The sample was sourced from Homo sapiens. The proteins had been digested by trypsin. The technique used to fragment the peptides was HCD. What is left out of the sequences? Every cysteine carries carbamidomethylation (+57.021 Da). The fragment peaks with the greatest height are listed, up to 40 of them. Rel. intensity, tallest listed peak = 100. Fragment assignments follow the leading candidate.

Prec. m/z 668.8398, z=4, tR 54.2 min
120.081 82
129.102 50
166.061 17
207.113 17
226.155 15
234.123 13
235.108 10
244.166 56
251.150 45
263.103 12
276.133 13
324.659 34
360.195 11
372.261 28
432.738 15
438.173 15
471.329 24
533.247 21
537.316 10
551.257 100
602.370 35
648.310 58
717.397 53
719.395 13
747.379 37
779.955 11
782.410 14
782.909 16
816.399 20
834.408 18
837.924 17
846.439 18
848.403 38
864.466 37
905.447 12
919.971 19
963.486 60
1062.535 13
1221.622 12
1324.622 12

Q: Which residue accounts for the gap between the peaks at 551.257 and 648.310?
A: Between the peaks lies a gap of 97.053, matching proline (P), for which the residue mass is 97.053.

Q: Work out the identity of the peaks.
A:
immonium F 120.081
y1-H2O 129.102
internal SF-CO 207.113
y2-H2O 226.155
internal SF 235.108
y2 244.166
b2 251.150
internal FD 263.103
b5++ 276.133
b6++ 324.659
y3 372.261
y7++ 432.738
internal HGQD 438.173
y4 471.329
b5-H2O 533.247
b5 551.257
y5 602.370
b6 648.310
y6 717.397
b7 747.379
y13++ 782.410
y13++ isotope 782.909
b8-H2O 816.399
b8 834.408
y14-NH3++ 837.924
y14++ 846.439
b15++ 848.403
y7 864.466
y15++ 919.971
y16++ 963.486
y10 1221.622

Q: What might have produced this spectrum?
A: IHGQDPVSFQDVKDEIFDMVKPK
Est. probability: 99%
Competing matches: none

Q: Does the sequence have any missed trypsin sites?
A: The enzyme failed to cut after K13, giving a count of 1.

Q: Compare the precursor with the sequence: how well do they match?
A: Since the calculated m/z is 668.8402, the error works out to -0.6 ppm.

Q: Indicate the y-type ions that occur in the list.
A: y2, y3, y4, y5, y6, y7, y10, y13, y14, y15 and y16.